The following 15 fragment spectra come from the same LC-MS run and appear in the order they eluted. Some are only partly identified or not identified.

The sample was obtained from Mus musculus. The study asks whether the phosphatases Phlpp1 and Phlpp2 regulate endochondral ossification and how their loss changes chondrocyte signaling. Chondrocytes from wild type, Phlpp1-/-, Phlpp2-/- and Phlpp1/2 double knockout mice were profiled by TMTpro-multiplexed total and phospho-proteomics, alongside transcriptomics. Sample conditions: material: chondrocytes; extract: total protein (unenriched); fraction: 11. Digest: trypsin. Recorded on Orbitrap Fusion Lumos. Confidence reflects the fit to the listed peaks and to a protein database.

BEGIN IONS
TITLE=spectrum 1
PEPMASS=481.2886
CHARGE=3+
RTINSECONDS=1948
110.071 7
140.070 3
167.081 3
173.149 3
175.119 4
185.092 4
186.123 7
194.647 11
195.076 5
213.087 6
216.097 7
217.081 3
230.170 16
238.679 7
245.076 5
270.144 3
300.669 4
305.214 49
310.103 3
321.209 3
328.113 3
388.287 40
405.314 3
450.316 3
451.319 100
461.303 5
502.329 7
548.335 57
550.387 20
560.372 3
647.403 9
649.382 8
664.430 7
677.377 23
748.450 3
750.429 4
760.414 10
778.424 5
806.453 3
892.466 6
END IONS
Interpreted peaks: y1 = 451.319, b2 = 548.335, cleaved tag = 305.214, b3 = 677.377, y2 = 550.387, b4-H2O = 760.414, y3-NH3 = 647.403, a3 = 649.382, y3 = 664.430, int TN = 216.097, b5 = 892.466, b4 = 778.424, int DE = 245.076, a4 = 750.429, a1 = 405.314, int DE-CO = 217.081, y4-NH3 = 748.450
Match: K(+304.21)DETNVK(+304.21)
Estimated probability: 80%
Runners-up: (+304.21)-KDETNVK(+304.21), 10%
The site of the modification is ambiguous.
Protein match: Heterogeneous nuclear ribonucleoproteins C1/C2 (Hnrnpc, Q9Z204); Protein's organism: Mus musculus

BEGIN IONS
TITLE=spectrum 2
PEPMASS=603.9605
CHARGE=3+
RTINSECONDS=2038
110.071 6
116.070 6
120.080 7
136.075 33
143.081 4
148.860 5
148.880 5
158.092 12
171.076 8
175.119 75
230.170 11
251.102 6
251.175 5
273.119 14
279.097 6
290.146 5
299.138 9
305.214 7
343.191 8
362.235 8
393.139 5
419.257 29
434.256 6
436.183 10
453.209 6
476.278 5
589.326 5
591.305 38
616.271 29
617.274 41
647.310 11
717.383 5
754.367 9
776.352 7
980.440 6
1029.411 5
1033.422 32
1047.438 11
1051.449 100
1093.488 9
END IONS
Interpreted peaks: y1 = 175.119, int P(+15.99)GQP(+15.99)GF = 616.271, b2 = 419.257, y1-NH3 = 158.092, y6 = 647.310, y10 = 1093.488, b1 = 362.235, immonium F = 120.080, cleaved tag = 305.214, y7 = 776.352, y8-H2O++ = 453.209, y9 = 980.440, b4 = 589.326, b5 = 717.383
Match: (+304.21)-GGP(+15.99)GQP(+15.99)GFEGEQGTR
Estimated probability: 75%

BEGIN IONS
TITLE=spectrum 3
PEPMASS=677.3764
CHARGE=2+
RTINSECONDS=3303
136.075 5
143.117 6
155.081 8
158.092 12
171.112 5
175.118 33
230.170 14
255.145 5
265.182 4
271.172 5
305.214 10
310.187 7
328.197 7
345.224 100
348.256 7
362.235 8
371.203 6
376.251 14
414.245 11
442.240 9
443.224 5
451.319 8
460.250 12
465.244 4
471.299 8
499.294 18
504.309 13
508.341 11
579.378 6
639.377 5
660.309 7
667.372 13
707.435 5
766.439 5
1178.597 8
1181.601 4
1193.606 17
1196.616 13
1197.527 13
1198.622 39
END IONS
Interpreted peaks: y3 = 345.224, y1 = 175.118, b1 = 376.251, b3 = 667.372, b2 = 504.309, y4 = 460.250, y1-NH3 = 158.092, cleaved tag = 305.214, y4-H2O = 442.240, y3-NH3 = 328.197, a1 = 348.256, int VA-CO = 143.117, y4-NH3 = 443.224, immonium Y = 136.075, b4 = 766.439, int VA = 171.112, y2-NH3 = 271.172, a3 = 639.377
Match: (+304.21)-AQYVAGN(+0.98)GLR
Estimated probability: 99%
Monoisotopic mass: 1352.7373 Da; Share of listed intensity explained: 54%; Protein match: Anaphase-promoting complex subunit 4 (Anapc4, Q91W96); Protein's organism: Mus musculus; Residues whose order the peaks leave open: A5-G6, G8-L9

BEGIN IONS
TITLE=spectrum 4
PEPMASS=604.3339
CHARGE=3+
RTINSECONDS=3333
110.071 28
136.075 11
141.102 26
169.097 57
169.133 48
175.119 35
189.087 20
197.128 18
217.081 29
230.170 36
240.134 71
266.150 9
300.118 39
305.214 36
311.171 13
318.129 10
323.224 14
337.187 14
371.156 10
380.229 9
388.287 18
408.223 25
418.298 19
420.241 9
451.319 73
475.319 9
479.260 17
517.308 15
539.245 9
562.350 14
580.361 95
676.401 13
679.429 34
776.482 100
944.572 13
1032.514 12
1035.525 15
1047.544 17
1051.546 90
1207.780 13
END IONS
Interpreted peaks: y4 = 776.482, y2 = 580.361, y1 = 451.319, int APA = 240.134, int AP = 169.097, int PV-CO = 169.133, b3-H2O = 300.118, cleaved tag = 305.214, y3 = 679.429, b2 = 217.081, int AP-CO = 141.102, int PAAPA = 408.223, a2 = 189.087, int PV = 197.128, int PAAPAA = 479.260, int PAAP = 337.187, y2-H2O = 562.350, y6 = 944.572, int APAA = 311.171, b4-H2O = 371.156, b3 = 318.129, int PAP = 266.150, y4-NH3++ = 380.229, b6-H2O = 539.245
Match: SETAPAAPAAPAPVEK(+304.21)
Estimated probability: 90%
Monoisotopic mass: 1809.9797 Da; Share of listed intensity explained: 69%; Protein match: Histone H1.3 (H1-3, P43277); Protein's organism: Mus musculus; Residues whose order the peaks leave open: S1-E2, A4-A10, P11-A12

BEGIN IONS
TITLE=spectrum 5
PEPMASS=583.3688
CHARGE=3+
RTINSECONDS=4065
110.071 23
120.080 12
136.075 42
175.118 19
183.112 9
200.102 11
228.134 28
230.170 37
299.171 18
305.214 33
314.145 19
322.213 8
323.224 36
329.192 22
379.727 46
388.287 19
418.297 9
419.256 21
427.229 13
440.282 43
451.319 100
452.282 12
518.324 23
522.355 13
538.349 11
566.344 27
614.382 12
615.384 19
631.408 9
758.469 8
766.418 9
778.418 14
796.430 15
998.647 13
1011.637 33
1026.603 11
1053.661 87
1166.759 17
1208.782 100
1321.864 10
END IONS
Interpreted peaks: y5 = 1208.782, y1 = 451.319, cleaved tag = 305.214, b2 = 228.134, y2 = 566.344, int NAQ = 314.145, b3 = 299.171, y3 = 998.647, b4 = 427.229, int QLPL = 452.282, y6 = 1321.864, int PLK(+304.21)D = 758.469
Match: INAQLPLK(+304.21)DK(+304.21)
Estimated probability: 99%
Monoisotopic mass: 1747.0853 Da; Share of listed intensity explained: 38%; Protein match: Dephospho-CoA kinase domain-containing protein (Dcakd, Q8BHC4); Protein's organism: Mus musculus; Residues whose order the peaks leave open: I1-N2, P6-L7

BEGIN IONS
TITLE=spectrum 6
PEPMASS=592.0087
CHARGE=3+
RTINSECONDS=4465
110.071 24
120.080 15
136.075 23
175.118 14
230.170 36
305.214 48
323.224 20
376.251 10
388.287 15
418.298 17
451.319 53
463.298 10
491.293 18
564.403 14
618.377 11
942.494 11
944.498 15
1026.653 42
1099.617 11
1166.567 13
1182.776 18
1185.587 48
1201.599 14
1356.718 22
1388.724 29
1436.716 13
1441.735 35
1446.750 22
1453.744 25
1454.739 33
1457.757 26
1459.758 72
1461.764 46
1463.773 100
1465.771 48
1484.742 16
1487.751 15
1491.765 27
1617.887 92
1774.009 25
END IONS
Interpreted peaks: none made
Match: unassigned

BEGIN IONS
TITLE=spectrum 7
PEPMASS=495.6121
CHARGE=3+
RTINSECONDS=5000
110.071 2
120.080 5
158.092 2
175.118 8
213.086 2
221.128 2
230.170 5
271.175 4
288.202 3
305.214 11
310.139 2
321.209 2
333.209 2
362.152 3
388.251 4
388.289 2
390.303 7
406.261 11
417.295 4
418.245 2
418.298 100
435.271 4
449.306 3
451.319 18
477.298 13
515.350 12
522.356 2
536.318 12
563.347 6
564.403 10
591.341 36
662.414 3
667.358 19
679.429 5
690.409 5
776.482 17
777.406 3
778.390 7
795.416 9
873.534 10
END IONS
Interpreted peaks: b3 = 591.341, y5 = 667.358, b2 = 477.298, y4 = 536.318, b1 = 406.261, cleaved tag = 305.214, y6 = 795.416, y1 = 175.118, y6-NH3 = 778.390, a3 = 563.347, b4 = 690.409, immonium F = 120.080, y3 = 435.271, y2-NH3 = 271.175, y6-H2O = 777.406, a4 = 662.414, y2 = 288.202, a2 = 449.306, y3-NH3 = 418.245, y1-NH3 = 158.092
Match: (+304.21)-TANVQMTFLR
Estimated probability: 99%
Monoisotopic mass: 1483.8142 Da; Share of listed intensity explained: 44%; Protein match: Collagen alpha-1(II) chain (Col2a1, P28481); Protein's organism: Mus musculus; Residues whose order the peaks leave open: none

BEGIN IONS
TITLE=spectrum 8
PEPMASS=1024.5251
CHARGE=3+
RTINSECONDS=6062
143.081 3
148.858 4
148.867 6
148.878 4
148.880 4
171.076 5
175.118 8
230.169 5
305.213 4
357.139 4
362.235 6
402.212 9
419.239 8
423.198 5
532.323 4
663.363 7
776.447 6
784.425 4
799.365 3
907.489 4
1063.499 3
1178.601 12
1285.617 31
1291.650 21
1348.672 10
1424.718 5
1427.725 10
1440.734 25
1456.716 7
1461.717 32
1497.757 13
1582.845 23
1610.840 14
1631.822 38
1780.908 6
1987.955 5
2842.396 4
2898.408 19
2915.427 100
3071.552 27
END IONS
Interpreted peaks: y15 = 1631.822, y13 = 1461.717, parent = 3071.552, b12 = 1440.734, a14 = 1582.845, y11 = 1291.650, b14 = 1610.840, b13 = 1497.757, y10 = 1178.601, y12 = 1348.672, y3-NH3 = 402.212, y3 = 419.239, y1 = 175.118, y5 = 663.363, b1 = 362.235, b16 = 1780.908, y6 = 776.447, int P(+15.99)G = 171.076, y19 = 1987.955, b5-NH3 = 784.425, y4 = 532.323, y7 = 907.489, cleaved tag = 305.213, int P(+15.99)GAD = 357.139, int P(+15.99)G-CO = 143.081
Match: (+304.21)-GP(+15.99)P(+15.99)GRP(+15.99)GLP(+15.99)GADGLP(+15.99)GP(+15.99)P(+15.99)GTMLMLPFR
Estimated probability: 75%

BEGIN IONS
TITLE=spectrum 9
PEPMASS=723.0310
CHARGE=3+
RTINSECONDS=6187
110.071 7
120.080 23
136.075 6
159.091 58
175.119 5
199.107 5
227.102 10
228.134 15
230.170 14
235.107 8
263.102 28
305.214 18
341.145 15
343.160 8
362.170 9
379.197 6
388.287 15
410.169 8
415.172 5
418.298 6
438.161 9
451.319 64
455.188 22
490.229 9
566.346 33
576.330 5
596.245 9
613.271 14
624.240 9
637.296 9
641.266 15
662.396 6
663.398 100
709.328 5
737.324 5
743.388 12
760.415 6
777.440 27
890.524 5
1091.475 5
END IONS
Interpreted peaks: y3 = 663.398, y1 = 451.319, immonium W = 159.091, y2 = 566.346, b2 = 263.102, y4 = 777.440, immonium F = 120.080, int PENN = 455.188, cleaved tag = 305.214, int PEN = 341.145, int PENNW = 641.266, int VQ = 228.134, int PE = 227.102, b5 = 637.296, b4 = 490.229, b3 = 362.170, a2 = 235.107, int DVQ = 343.160, y4-NH3 = 760.415, int NNW = 415.172, y5 = 890.524, int PE-CO = 199.107, b9 = 1091.475
Match: FDVQFPENNWINPDK(+304.21)
Estimated probability: 99%
Monoisotopic mass: 2166.0707 Da; Share of listed intensity explained: 78%; Protein match: DnaJ homolog subfamily A member 2 (Dnaja2, Q9QYJ0); Protein's organism: Mus musculus; Residues whose order the peaks leave open: F1-D2, P6-N9

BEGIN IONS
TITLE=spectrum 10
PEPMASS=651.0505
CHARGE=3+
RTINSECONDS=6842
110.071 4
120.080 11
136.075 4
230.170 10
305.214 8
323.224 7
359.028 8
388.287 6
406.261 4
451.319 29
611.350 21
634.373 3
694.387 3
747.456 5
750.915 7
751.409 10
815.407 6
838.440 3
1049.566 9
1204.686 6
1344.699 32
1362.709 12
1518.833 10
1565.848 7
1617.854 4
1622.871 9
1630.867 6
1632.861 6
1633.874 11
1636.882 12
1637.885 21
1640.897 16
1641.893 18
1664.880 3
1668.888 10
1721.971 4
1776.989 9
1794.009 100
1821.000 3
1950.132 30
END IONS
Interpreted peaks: y1 = 451.319, cleaved tag = 305.214, y7 = 1204.686, b4 = 747.456, b1 = 406.261, immonium Y = 136.075
Match: (+304.21)-TVLELQYVLDK(+304.21) with a sodium ion in place of a proton (+21.982 Da); the site is not settled
Estimated probability: 40%

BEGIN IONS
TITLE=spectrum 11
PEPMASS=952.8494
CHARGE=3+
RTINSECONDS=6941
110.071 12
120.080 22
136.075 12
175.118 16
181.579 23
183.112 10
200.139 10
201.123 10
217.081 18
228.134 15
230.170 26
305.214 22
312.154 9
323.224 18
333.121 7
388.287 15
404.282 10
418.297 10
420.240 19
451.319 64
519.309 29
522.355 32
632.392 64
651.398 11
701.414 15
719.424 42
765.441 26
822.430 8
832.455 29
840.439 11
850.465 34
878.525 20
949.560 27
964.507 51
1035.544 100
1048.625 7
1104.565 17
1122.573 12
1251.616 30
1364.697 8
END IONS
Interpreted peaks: b7 = 1035.544, y1 = 451.319, b3 = 632.392, b6 = 964.507, b4 = 719.424, b5 = 850.465, y2 = 522.355, b9 = 1251.616, b5-H2O = 832.455, b2 = 519.309, y6 = 949.560, y4 = 765.441, cleaved tag = 305.214, y5 = 878.525, b1 = 420.240, int SE = 217.081, b8-H2O = 1104.565, b4-H2O = 701.414, int VQ = 228.134, b8 = 1122.573, y3 = 651.398, int IS-H2O = 183.112, int IS = 201.123, int VQ-CO = 200.139, b10 = 1364.697, y7 = 1048.625, int SMN = 333.121
Match: (+304.21)-DVISMNASELSEVQVALNEAK(+304.21) with an M+1 precursor
Estimated probability: 99%
Monoisotopic mass: 2854.5243 Da; Share of listed intensity explained: 79%; Protein match: Transport and Golgi organization protein 1 homolog (Mia3, Q8BI84); Protein's organism: Mus musculus; Residues whose order the peaks leave open: S11-Q14

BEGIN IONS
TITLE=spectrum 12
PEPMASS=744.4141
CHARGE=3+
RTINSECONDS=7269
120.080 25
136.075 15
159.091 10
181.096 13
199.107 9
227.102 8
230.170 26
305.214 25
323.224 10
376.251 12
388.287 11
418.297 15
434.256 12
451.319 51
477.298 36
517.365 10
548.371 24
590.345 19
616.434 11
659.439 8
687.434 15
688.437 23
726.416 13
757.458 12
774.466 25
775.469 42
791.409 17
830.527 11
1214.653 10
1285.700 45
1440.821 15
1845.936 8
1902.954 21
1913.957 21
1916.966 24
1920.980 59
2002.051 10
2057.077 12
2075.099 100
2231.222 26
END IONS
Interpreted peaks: y1 = 451.319, parent = 2231.222, cleaved tag = 305.214, b4 = 791.409, y10 = 1440.821, b1 = 434.256, y8 = 1214.653
Match: (+304.21)-ELEDLLSPLEESVK(+304.21) with a sodium ion in place of a proton (+21.982 Da) (unlocalised)
Estimated probability: 40%

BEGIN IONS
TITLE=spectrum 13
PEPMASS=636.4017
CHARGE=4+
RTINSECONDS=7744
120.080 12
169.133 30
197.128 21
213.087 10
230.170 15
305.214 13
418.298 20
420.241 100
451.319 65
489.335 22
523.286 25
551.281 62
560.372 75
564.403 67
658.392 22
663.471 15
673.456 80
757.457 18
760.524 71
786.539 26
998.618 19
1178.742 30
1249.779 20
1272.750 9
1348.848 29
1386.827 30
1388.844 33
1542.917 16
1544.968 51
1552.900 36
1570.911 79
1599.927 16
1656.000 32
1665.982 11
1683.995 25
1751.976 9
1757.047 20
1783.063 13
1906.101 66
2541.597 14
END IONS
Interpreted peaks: none made
Match: no peptide assigned

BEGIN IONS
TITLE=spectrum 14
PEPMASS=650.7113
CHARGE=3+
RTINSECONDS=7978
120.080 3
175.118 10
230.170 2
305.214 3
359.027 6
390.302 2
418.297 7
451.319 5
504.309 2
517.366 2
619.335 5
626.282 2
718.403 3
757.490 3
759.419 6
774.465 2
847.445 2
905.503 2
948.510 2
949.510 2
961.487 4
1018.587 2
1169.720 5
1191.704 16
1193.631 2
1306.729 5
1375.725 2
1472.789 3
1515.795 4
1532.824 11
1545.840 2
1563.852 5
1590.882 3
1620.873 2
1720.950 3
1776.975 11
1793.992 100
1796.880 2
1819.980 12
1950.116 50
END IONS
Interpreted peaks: parent = 1950.116, y11 = 1191.704, y14 = 1532.824, y1 = 175.118, b1 = 418.297, b4 = 759.419, b12 = 1563.852, y14-NH3 = 1515.795, y7 = 757.490, cleaved tag = 305.214, a1 = 390.302, b8 = 1193.631, b12-H2O = 1545.840, y9-NH3 isotope = 949.510, y9-NH3 = 948.510
Match: (+304.21)-IPEDILGEIAVSIVR with a sodium ion in place of a proton (+21.982 Da) (unlocalised)
Estimated probability: 90%
Protein match: Dual specificity mitogen-activated protein kinase kinase 3 (Map2k3, O09110); Protein's organism: Mus musculus

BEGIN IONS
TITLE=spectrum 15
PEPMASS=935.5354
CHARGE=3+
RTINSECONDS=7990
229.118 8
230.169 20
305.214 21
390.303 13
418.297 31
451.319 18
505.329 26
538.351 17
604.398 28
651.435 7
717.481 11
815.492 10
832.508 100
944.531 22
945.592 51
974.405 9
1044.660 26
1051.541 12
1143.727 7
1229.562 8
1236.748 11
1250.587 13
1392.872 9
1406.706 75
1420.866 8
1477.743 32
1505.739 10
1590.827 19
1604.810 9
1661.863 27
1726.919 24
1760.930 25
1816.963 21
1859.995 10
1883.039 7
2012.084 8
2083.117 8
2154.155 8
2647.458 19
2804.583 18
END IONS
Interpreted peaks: b5 = 832.508, y10 = 1406.706, b6 = 945.592, y11 = 1477.743, b1 = 418.297, b3 = 604.398, y13 = 1661.863, b7 = 1044.660, b2 = 505.329, y14 = 1760.930, cleaved tag = 305.214, y12 = 1590.827, y1 = 451.319, parent = 2804.583, y2 = 538.351, a1 = 390.303, b4 = 717.481, y15 = 1859.995, b16 = 2012.084, b17 = 2083.117, int LD = 229.118, b18 = 2154.155, b15 = 1883.039, y3 = 651.435, b8 = 1143.727
Match: (+304.21)-LSVLDLVVALAPYSDEAAISK(+304.21) with a sodium ion in place of a proton (+21.982 Da); the site is not settled
Estimated probability: 90%
Protein match: RRP12-like protein (Rrp12, Q6P5B0); Protein's organism: Mus musculus